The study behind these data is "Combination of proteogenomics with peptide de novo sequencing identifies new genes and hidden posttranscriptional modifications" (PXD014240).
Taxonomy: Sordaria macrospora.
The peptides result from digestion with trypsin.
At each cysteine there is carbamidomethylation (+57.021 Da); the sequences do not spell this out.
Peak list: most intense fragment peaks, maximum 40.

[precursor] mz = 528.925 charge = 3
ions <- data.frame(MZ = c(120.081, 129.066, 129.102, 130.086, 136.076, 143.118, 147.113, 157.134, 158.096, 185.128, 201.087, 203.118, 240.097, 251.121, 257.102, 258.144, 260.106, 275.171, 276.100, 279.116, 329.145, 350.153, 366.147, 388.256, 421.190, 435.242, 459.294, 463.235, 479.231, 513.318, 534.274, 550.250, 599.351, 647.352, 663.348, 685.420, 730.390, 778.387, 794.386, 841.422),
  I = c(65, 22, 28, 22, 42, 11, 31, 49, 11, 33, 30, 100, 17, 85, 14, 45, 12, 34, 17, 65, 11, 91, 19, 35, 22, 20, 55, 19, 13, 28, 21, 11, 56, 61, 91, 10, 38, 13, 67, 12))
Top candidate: FMAIAEQMGM[Oxidation]ALQK (low) / FMAIAEQM[Oxidation]GMALQK (low)
These differ only in where the modification sits.
Protein match: 5-oxoprolinase (SMACR_03136, A0A8S8ZXX1); Taxon: Sordaria macrospora; Neutral mass: 1583.753 Da
Annotated peaks (top candidate): 663.348 y6 | 350.153 b3 | 251.121 a2 | 794.386 y7 | 120.081 imm. F | 279.116 b2 | 599.351 y6-CH4SO | 459.294 y4 | 157.134 internal AI-CO | 258.144 y2-NH3 | 730.390 y7-CH4SO | 388.256 y3 | 275.171 y2 | 185.128 internal AI | 147.113 y1 | 201.087 internal AE | 129.102 y1-H2O | 130.086 y1-NH3 | 534.274 b5 | 435.242 a4 | 463.235 b4 | 276.100 internal GM[Oxidation]A | 260.106 internal QM | 329.145 internal AEQ